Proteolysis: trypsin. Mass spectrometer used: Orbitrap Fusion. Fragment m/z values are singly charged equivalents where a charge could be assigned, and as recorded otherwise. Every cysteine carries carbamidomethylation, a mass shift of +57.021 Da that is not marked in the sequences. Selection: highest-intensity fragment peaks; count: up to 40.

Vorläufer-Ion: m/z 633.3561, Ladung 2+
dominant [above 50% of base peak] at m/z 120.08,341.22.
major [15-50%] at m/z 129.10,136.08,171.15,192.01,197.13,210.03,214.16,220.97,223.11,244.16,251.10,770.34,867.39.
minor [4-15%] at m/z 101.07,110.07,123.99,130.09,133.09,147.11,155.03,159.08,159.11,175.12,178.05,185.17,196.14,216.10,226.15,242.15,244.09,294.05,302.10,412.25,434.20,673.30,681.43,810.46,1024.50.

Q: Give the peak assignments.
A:
- 147.11: y(1)+
- 244.16: y(2)+
- 412.25: y(4)+
- 681.43: y(7)+
- 810.46: y(8)+
- 242.15: b(2)+
- 341.22: b(3)+
- 129.10: y(1)-H2O+
- 130.09: y(1)-NH3+
- 101.07: a(1)+
- 214.16: a(2)+
- 302.10: internal DEG

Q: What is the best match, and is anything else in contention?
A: QLVDEGLVAPPK
Conf.: confident, 99%

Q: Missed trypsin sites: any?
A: Zero missed sites.

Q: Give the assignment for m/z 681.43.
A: At m/z 681.43: y(7)+, corresponding to the last 7 residues (GLVAPPK), charge 1+.